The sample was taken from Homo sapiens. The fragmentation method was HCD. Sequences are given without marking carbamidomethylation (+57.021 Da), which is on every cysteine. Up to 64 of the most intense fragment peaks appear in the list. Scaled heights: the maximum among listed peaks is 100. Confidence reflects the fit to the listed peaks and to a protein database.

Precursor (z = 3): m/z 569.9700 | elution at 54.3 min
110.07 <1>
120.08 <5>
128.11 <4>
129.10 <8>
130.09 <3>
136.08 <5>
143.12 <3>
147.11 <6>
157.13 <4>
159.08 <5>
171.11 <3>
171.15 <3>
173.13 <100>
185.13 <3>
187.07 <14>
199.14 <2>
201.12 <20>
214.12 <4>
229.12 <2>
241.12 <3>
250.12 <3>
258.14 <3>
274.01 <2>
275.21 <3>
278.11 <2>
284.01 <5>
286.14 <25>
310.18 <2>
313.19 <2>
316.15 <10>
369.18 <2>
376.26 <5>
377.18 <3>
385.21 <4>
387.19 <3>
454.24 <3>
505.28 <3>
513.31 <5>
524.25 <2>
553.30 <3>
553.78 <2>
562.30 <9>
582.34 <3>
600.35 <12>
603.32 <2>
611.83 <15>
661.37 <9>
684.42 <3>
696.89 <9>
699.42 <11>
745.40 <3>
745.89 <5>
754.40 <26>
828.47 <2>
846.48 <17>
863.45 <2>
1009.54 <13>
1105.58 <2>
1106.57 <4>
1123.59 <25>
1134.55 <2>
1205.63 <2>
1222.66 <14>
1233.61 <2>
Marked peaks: y1 at 147.11 | y2 at 275.21 | y3 at 376.26 | y4 at 513.31 | y5 at 600.35 | y6 at 699.42 | y7 at 846.48 | y8 at 1009.54 | y8²⁺ at 505.28 | y9 at 1123.59 | y9²⁺ at 562.30 | y10 at 1222.66 | y10²⁺ at 611.83 | y11²⁺ at 661.37 | y12²⁺ at 696.89 | y13²⁺ at 754.40 | b2 at 201.12 | b3 at 316.15 | b4 at 387.19 | y1-H2O at 129.10 | y1-NH3 at 130.09 | y5-H2O at 582.34 | y7-H2O at 828.47 | y9-H2O at 1105.58 | y9-NH3 at 1106.57 | y9-NH3²⁺ at 553.78 | y10-NH3 at 1205.63 | y10-NH3²⁺ at 603.32 | y13-H2O²⁺ at 745.40 | y13-NH3²⁺ at 745.89 | b4-H2O at 369.18 | a2 at 173.13 | internal AV-CO at 143.12 | internal DA-CO at 159.08 | internal AV at 171.11 | internal VV-CO at 171.15 | internal DA at 187.07 | internal VV at 199.14 | internal VN at 214.12 | internal LD at 229.12 | internal NY-CO at 250.12 | internal NY at 278.11 | internal DAV at 286.14 | internal VVN at 313.19 | internal VNY at 377.18 | internal DAVV at 385.21 | internal VNYF at 524.25 | H immonium at 110.07 | F immonium at 120.08 | Y immonium at 136.08
Ranking:
#1 SLDAVVNYFVSHTKK 0.90
Modified residues: none | Elemental formula: C78H122N20O23 | Monoisotopic mass: 1706.8992 Da | Precursor mass error: -6.4 ppm | Explained intensity: 92% | From protein: Signal-transducing adaptor protein 2 (STAP2, Q9UGK3) | Neutral mass: 1706.888 Da